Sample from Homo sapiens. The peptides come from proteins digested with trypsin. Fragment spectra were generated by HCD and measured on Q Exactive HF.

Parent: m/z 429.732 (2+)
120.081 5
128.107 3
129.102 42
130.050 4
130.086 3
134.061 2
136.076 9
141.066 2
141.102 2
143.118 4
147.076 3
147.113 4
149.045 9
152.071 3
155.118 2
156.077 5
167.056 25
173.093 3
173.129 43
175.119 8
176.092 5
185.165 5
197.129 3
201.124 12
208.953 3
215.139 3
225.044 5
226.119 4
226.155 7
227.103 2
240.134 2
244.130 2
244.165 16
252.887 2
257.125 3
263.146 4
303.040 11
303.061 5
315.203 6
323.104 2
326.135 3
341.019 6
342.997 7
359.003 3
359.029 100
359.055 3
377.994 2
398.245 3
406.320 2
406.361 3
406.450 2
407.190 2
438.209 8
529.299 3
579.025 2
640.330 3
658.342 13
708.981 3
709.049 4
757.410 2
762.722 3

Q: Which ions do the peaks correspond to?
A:
- 147.113: y1
- 244.165: y2
- 315.203: y3
- 529.299: y5
- 658.342: y6
- 757.410: y7
- 201.124: b2
- 129.102: y1-H2O
- 130.086: y1-NH3
- 226.155: y2-H2O
- 640.330: y6-H2O
- 173.129: a2

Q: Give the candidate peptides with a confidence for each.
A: TVEVDAPK (confidence 0.99)

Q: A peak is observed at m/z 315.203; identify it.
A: The ion observed at m/z 315.203 is y3. It represents the last 3 residues (APK), charge 1+.

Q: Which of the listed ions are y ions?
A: y1, y2, y3, y5, y6 and y7.

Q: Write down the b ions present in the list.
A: b2.

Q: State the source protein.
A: Keratin, type I cytoskeletal 18 (KRT18, P05783), residues 234 to 241.